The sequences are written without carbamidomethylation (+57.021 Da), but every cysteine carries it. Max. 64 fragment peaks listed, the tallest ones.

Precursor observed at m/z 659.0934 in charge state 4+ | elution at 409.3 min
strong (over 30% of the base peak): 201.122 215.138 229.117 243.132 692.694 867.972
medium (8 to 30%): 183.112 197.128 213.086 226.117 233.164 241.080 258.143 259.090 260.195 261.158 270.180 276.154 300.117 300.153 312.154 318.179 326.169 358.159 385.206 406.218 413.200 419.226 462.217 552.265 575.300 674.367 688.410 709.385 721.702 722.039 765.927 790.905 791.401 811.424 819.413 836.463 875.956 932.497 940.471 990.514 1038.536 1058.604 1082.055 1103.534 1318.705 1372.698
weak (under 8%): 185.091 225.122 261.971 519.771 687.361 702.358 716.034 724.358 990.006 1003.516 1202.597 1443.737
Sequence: VEELSPDILGHAGLVYEHVLGEEK (confident, 99%)
Backbone bonds with an ion: 19 of 23; Neutral mass: 2632.344 Da; Order not shown by the fragments: V1-E2, G13-L14, G21-E22, E23-K24
Fragment annotation: 185.091 int. SP, 201.122 a2+, 213.086 int. PD, 215.138 int. EL-CO, 225.122 int. EL-H2O, 229.117 b2+, 241.080 int. EE-H2O, 243.132 int. EL, 258.143 y2-H2O+, 259.090 int. EE, 270.180 int. GLV, 276.154 y2+, 300.117 int. SPD, 300.153 int. LGE, 326.169 int. PDI, 358.159 b3+, 406.218 y7++, 413.200 int. LSPD, 462.217 y4+, 552.265 y9++, 575.300 y5+, 674.367 y6+, 692.694 y19+++, 721.702 y20+++, 722.039 y20+++ M+1, 790.905 y14++, 791.401 y14++ M+1, 811.424 y7+, 819.413 y15++, 875.956 y16++, 932.497 y17++, 940.471 y8+, 990.006 y18++, 990.514 y18++ M+1, 1038.536 y19++, 1082.055 y20++, 1103.534 y9+, 1202.597 y10+, 1372.698 y12+, 1443.737 y13+

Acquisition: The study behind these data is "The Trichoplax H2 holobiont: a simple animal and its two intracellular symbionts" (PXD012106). The sample was obtained from Trichoplax sp. H2. Sample details: material: whole animals. Proteolysis: trypsin. The peptide ions were fragmented by HCD; the mass spectrometer was Q Exactive.